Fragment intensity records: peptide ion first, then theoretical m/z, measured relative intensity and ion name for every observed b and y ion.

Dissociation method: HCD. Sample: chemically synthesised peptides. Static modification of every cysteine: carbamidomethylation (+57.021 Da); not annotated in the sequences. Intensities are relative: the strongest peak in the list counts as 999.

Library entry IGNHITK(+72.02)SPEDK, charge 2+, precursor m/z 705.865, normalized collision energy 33
147.1128 236 y1
171.1128 43 b2
262.1397 609 y2
285.1557 43 b3
391.1823 65 y3
422.2146 535 b4
462.2509 41 b8++
488.2351 763 y4
510.7773 13 b9++
535.2987 434 b5
563.7906 351 y9++
575.2672 435 y5
620.8120 140 y10++
632.8120 20 b11++
636.3464 94 b6
649.3228 236 y11++
775.3832 194 y6
836.4625 200 b7
876.4309 999 y7
923.4945 258 b8
989.5150 587 y8
1020.5472 18 b9
1126.5739 107 y9
1149.5898 97 b10
1240.6168 16 y10
1264.6168 102 b11
1297.6383 30 y11

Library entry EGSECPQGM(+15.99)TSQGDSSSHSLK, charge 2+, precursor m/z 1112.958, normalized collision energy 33
147.1128 405 y1
187.0713 999 b2
274.1034 526 b3
403.1460 691 b4

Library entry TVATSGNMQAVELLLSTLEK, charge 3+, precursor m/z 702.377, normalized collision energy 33
147.1128 229 y1
201.1234 995 b2
272.1605 128 b3
276.1554 240 y2
373.2082 72 b4
389.2395 198 y3
490.2871 343 y4
577.3192 871 y5
631.3046 242 b7
690.4033 999 y6
762.3451 164 b8
803.4873 652 y7
890.4036 175 b9
916.5714 533 y8
961.4407 306 b10
1045.6140 736 y9
1060.5092 92 b11
1144.6824 336 y10
1189.5518 144 b12
1215.7195 379 y11
1343.7781 64 y12